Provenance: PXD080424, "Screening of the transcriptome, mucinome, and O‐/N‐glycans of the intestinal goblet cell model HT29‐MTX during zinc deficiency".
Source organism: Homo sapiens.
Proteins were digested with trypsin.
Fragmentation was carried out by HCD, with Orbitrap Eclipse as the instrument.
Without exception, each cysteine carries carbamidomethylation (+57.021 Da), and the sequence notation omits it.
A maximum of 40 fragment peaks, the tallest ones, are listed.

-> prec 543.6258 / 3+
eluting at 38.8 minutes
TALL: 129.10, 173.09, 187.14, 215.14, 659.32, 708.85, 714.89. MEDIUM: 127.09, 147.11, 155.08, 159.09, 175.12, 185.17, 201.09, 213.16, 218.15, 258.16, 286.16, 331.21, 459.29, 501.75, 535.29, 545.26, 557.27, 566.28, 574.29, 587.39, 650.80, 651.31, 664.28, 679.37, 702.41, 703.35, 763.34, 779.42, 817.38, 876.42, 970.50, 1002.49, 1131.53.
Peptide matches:
  AEAARIEGEGSVLQAK - 90%
Chemical formula: C68H117N21O25
Calculated monoisotopic mass: 1627.8529 Da
Share of listed intensity explained: 27%
Backbone bonds with an ion: 7 of 15
Protein: Major vault protein (MVP, Q14764)
Position in protein: 730-745
Species: Homo sapiens
Ions assigned: 129.10: y1-H2O, 147.11: y1, 173.09: a2, 201.09: b2, 218.15: y2, 459.29: y4, 679.37: y13 2+, 702.41: y7, 714.89: y14 2+, 779.42: y15 2+